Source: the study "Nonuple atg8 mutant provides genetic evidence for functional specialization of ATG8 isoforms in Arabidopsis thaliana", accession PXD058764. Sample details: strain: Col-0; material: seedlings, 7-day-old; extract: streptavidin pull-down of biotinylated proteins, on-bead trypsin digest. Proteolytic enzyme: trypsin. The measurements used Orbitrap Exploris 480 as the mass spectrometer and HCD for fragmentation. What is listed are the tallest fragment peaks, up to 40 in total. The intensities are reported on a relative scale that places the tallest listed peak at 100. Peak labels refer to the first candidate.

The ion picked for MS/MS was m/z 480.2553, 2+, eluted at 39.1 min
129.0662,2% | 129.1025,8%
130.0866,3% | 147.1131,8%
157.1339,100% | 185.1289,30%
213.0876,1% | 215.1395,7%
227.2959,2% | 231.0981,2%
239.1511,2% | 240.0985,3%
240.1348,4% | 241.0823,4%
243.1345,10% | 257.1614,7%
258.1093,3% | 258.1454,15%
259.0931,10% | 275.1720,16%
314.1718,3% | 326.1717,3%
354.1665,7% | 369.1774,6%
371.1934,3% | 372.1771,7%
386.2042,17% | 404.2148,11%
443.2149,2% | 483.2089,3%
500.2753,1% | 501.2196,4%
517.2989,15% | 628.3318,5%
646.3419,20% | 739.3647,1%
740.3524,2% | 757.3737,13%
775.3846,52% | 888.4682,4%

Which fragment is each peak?
147.1131 is y(1) +K, 275.1720 is y(2) +Q, 404.2148 is y(3) +E, 517.2989 is y(4) +I, 646.3419 is y(5) +E, 775.3846 is y(6) +E, 888.4682 is y(7) +L, 185.1289 is b(2) +AL, 314.1718 is b(3) +E, 443.2149 is b(4) +E, 129.1025 is y(1)-18, 130.0866 is y(1)-17, 257.1614 is y(2)-18, 258.1454 is y(2)-17, 386.2042 is y(3)-18, 500.2753 is y(4)-17, 628.3318 is y(5)-18, 757.3737 is y(6)-18, 157.1339 is a(2), 215.1395 is LE-28 internal, 231.0981 is EE-28 internal, 240.0985 is EQ-18 internal, 241.0823 is EE-18 internal, 243.1345 is LE internal, 258.1093 is EQ internal, 259.0931 is EE internal, 354.1665 is LEE-18 internal, 371.1934 is IEQ internal, 372.1771 is LEE internal, 501.2196 is EEIE internal

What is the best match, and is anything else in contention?
- ALEEIEQK, probability 99%

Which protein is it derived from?
Guanine nucleotide-binding protein-like NSN1 (NSN1, Q9M8Z5), residues 74 to 81 (not unique: other genes encoding it, 3).